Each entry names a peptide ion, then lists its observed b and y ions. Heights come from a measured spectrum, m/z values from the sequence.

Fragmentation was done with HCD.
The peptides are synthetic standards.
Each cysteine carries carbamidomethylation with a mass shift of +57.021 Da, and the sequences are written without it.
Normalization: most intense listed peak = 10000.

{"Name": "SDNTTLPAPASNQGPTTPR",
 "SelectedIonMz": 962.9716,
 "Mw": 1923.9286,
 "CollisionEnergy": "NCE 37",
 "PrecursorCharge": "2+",
 "mz": [175.119, 203.066, 272.172, 317.109, 373.219, 418.157, 519.205, 563.286, 571.320, 628.341, 756.400, 870.443, 957.475, 1028.512, 1125.565, 1196.602, 1293.655, 1406.739, 1507.786],
 "y": [100, 400, 700, 400, 200, 300, 200, 600, 400, 800, 400, 300, 700, 400, 2900, 600, 10000, 700, 300],
 "ion": ["y1", "b2", "y2", "b3", "y3", "b4", "b5", "y11(2+)", "y5", "y6", "y7", "y8", "y9", "y10", "y11", "y12", "y13", "y14", "y15"]}

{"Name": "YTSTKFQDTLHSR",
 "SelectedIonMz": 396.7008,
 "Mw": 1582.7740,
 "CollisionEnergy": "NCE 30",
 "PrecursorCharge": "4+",
 "mz": [175.119, 200.109, 256.651, 262.151, 265.118, 307.174, 364.688, 377.868, 399.210, 411.551, 428.717, 440.562, 474.244, 502.251, 512.294, 566.299, 593.293, 613.342, 616.823, 660.339, 728.361, 856.420, 1003.496],
 "y": [2600, 3601, 1300, 4399, 1000, 2200, 900, 1400, 10000, 1100, 600, 2500, 1700, 3601, 3201, 3701, 200, 3101, 2000, 1200, 4600, 2600, 2500],
 "ion": ["y1", "y3(2+)", "y4(2+)", "y2", "b2", "y5(2+)", "y6(2+)", "y9(3+)", "y3", "y10(3+)", "y7(2+)", "y11(3+)", "y12(3+)", "y8(2+)", "y4", "y9(2+)", "b10(2+)", "y5", "y10(2+)", "y11(2+)", "b6", "b7", "y8"]}

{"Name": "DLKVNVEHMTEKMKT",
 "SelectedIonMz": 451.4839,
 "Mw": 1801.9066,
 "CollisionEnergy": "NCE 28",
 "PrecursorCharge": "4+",
 "mz": [120.066, 229.118, 248.160, 254.152, 285.666, 335.200, 335.833, 357.213, 369.197, 378.848, 379.201, 411.870, 434.717, 449.885, 456.282, 468.251, 482.908, 503.246, 507.296, 525.606, 533.771, 561.957, 563.301, 567.768, 570.325, 584.295, 617.302, 636.339, 648.816, 669.393, 674.323, 723.858, 737.386, 778.384, 787.905, 798.436, 868.427],
 "y": [1500, 1100, 800, 300, 300, 100, 900, 300, 200, 100, 700, 500, 900, 200, 1100, 800, 1500, 5698, 600, 10000, 200, 1200, 1400, 2600, 3101, 300, 1200, 400, 400, 1100, 2100, 1100, 1200, 200, 100, 300, 600],
 "ion": ["y1", "b2", "y2", "y4(2+)", "b5(2+)", "b6(2+)", "y8(3+)", "b3", "y6(2+)", "y9(3+)", "y3", "y10(3+)", "y7(2+)", "y11(3+)", "b4", "b8(2+)", "y12(3+)", "y8(2+)", "y4", "y13(3+)", "b9(2+)", "b14(3+)", "y14(3+)", "y9(2+)", "b5", "b10(2+)", "y10(2+)", "y5", "b11(2+)", "b6", "y11(2+)", "y12(2+)", "y6", "b13(2+)", "y13(2+)", "b7", "y7"]}

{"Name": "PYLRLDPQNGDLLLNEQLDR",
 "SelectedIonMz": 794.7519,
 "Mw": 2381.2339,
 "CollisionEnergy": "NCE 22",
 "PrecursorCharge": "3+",
 "mz": [635.315, 691.857, 748.399, 758.420, 774.374, 804.941, 812.918, 887.458],
 "y": [5000, 5000, 7500, 2500, 10000, 2500, 2500, 7500],
 "ion": ["b11(2+)", "b12(2+)", "b13(2+)", "b6", "y6", "b14(2+)", "y14(2+)", "y7"]}

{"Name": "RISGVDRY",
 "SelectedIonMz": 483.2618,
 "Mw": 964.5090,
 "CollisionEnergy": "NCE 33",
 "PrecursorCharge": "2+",
 "mz": [182.081, 270.192, 338.182, 357.224, 392.725, 414.246, 513.314, 609.299, 628.341, 696.331, 809.415],
 "y": [2000, 400, 7700, 300, 3999, 1200, 3401, 800, 10000, 4500, 3101],
 "ion": ["y1", "b2", "y2", "b3", "b7(2+)", "b4", "b5", "y5", "b6", "y6", "y7"]}